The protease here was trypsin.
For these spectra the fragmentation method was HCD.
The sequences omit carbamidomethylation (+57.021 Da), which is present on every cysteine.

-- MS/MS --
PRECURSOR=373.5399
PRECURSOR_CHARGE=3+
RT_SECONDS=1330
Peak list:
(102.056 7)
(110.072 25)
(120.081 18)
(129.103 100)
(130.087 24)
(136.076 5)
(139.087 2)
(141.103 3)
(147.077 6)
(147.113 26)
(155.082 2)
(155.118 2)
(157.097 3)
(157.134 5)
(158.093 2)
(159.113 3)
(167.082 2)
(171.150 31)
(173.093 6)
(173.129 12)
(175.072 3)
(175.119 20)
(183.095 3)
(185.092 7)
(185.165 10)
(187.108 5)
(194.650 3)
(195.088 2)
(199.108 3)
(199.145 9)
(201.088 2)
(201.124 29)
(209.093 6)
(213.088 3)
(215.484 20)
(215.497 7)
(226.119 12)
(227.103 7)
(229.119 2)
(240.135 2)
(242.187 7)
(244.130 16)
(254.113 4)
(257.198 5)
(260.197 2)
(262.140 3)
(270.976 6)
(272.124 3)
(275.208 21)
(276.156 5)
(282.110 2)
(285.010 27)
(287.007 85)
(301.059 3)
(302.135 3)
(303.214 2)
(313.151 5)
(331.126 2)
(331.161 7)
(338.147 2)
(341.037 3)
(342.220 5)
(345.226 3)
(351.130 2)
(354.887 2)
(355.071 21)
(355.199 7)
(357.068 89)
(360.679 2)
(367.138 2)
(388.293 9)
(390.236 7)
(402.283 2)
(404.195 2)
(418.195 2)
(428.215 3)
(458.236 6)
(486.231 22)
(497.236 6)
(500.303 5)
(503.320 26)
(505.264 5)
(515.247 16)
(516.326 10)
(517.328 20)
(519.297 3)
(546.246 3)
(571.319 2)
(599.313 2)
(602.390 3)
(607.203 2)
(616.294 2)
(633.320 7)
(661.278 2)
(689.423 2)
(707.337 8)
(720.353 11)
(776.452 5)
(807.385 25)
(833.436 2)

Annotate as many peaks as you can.
y1	147.11
y2	262.14
y3	390.24
y4	505.26
y5	633.32
y6	720.35
y6²⁺	360.68
y7	807.39
y7²⁺	404.20
b2	199.15
y1-H2O	129.10
y1-NH3	130.09
y2-H2O	244.13
y3-NH3²⁺	187.11
y5-NH3	616.29
a2	171.15

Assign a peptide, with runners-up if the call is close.
VVLSSQDKDK
Confidence: very high, 99%

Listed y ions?
y1, y2, y3, y4, y5, y6 and y7.

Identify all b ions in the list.
b2.